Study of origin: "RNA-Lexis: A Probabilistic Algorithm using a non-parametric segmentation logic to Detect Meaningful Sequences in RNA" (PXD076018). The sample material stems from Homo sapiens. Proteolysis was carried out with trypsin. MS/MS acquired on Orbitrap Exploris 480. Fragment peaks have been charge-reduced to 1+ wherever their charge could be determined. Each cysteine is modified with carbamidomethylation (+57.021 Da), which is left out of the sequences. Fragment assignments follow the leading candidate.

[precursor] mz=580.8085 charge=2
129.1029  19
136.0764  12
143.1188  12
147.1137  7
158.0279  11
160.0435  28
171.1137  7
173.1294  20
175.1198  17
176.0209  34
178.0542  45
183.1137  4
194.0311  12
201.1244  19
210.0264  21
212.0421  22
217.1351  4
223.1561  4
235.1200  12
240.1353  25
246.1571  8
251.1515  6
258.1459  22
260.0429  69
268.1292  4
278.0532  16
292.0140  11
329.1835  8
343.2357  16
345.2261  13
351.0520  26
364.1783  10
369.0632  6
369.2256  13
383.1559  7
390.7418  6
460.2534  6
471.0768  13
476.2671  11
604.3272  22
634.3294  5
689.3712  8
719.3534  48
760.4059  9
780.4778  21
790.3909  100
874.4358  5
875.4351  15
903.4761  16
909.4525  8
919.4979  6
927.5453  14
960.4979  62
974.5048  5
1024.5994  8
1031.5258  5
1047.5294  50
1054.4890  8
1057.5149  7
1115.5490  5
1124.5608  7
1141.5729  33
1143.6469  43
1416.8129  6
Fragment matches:
y1 175.1198
y2 246.1571
y3 345.2261
y4 476.2671
y5 604.3272
y6 719.3534
y7 790.3909
y8 903.4761
y9 960.4979
y10 1047.5294
b2 201.1244
b3 258.1459
b2-H2O 183.1137
b3-H2O 240.1353
a2 173.1294
int(SGLA) 329.1835
Best hit: LSGLADQMVAR, high, 99%
Calculated monoisotopic mass: 1159.6019 Da
Backbone bonds with an ion: 10 of 10
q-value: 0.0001
Species: Homo sapiens
Residues whose order the peaks leave open: none